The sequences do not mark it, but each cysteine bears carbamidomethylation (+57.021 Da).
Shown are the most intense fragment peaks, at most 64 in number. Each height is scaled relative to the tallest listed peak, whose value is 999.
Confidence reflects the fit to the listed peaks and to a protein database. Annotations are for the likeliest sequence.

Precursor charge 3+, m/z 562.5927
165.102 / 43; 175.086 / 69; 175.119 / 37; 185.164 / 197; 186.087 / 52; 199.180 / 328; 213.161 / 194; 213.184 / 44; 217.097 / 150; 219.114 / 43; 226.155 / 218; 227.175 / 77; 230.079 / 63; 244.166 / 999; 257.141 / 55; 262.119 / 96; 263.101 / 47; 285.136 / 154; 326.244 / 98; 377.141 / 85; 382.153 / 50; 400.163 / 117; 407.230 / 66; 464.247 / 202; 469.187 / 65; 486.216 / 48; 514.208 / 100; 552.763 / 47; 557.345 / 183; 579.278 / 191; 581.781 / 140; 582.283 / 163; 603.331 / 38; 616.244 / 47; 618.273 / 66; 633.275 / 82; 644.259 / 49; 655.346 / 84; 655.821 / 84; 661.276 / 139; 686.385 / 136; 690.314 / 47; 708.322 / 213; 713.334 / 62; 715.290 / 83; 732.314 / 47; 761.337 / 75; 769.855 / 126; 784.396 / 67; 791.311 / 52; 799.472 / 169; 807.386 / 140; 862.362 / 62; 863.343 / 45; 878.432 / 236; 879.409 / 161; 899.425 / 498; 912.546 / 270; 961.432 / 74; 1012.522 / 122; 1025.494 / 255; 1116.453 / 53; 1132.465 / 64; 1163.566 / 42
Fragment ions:
244.17 y2 +PK
407.23 y3 +Y
464.25 y4 +G
579.28 y5 +D
708.32 y6 +E
807.39 y7 +V
878.43 y8 +A
1025.49 y9 +F
581.78 y10^2 +H
769.86 y13^2 +NDF
262.12 b2 +FN
377.14 b3 +D
661.28 b5 +FH
226.16 y2-18
690.31 y6-18
791.31 b6-17
862.36 b7-17
961.43 b8-17
633.28 a5
219.11 int. FA
230.08 int. ND
257.14 int. FH-28
263.10 int. DF
285.14 int. FH
400.16 int. DFH
514.21 int. NDFH
582.28 y10^2+i
Top hit: FNDFHFAVEDGYPK (near certain)
Modifications: none; Chemical formula: C80H104N18O23; Matched intensity: 51%; Bond coverage: 12 of 13; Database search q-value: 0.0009; Observed mass: 1684.756 Da; Order taken from the database: P13-K14
Probably co-isolated: VILIEPALTR, charge 2, m/z 562.86; its peaks: y1 175.12, b2 213.16, b3 326.24, y5 557.35, y6 686.39, y7 799.47

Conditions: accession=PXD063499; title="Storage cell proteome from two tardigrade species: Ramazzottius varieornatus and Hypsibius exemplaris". The study's record names Ramazzottius varieornatus and Hypsibius exemplaris. Sample conditions: material: storage cells; treatment: starved 48 h. The digest was prepared with trypsin. Tandem mass spectra were obtained on Orbitrap Exploris 480 by means of HCD fragmentation.